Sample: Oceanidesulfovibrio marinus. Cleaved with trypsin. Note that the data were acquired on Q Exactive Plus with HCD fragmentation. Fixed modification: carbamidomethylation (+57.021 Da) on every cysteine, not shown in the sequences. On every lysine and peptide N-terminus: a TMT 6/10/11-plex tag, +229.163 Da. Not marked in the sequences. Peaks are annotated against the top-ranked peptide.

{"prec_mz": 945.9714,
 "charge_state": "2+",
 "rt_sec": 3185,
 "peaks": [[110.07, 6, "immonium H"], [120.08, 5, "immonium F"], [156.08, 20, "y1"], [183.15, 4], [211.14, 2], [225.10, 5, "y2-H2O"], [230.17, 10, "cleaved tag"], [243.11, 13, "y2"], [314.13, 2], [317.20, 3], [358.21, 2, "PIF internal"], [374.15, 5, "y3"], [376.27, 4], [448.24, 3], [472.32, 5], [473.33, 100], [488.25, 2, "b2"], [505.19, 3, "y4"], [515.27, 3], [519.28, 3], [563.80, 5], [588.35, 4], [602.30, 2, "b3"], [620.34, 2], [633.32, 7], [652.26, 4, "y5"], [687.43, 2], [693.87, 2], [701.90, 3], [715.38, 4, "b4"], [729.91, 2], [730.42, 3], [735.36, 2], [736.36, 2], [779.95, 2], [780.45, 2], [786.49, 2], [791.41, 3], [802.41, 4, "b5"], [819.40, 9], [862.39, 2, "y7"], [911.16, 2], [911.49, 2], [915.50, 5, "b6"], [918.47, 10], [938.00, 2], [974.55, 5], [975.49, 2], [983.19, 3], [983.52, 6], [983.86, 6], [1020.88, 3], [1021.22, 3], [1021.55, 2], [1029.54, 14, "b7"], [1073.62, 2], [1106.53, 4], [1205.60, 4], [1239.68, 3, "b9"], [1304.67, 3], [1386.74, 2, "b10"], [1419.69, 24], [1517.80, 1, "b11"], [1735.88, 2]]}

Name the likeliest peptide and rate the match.
EENISLNPIFMMSH, almost certain

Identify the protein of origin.
DNA-directed RNA polymerase subunit beta' (rpoC, A0A6P1ZI03), residues 708 to 721.